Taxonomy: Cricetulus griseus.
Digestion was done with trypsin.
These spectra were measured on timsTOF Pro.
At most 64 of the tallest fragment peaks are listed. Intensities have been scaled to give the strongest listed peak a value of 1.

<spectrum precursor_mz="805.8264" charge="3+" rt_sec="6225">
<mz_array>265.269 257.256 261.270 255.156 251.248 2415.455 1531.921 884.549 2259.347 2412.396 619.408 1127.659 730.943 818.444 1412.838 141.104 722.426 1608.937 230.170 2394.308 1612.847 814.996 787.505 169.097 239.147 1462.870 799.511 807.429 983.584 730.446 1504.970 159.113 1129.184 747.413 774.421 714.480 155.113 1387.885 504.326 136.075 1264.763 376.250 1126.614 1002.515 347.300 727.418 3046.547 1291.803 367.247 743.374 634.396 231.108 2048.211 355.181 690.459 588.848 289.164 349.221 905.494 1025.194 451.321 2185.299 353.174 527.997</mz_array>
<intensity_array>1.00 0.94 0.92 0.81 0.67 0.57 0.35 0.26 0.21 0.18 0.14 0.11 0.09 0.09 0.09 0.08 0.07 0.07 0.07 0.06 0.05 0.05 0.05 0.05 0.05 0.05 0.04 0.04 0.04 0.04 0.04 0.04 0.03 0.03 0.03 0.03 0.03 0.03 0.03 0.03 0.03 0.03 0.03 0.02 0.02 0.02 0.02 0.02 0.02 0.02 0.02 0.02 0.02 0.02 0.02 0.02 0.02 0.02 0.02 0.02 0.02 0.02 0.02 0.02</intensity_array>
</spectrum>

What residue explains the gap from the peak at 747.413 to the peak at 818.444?
The gap equals 71.031 and corresponds to alanine (A), which has a residue mass of 71.037.

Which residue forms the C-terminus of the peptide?
Lysine (K)

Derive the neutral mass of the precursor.
2414.457 Da, from (m/z − 1.00728) × 3.

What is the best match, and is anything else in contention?
[TMTpro]-AQGWAPLK[TMTpro]APPAPAK[TMTpro]
Certainty: 99%
Other candidates: -

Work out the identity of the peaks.
b1 (376.25), y1 (451.32), y3 (619.41), b8-17^2 (722.43), b8^2 (730.94), b4 (747.41), y5 (787.51), y10^2 (799.51), b10^2 (815.00), b5 (818.44), y6 (884.55), y8 (1387.89), b9 (1531.92), precursor (2415.46)

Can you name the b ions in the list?
b1, b4, b5, b8, b9 and b10.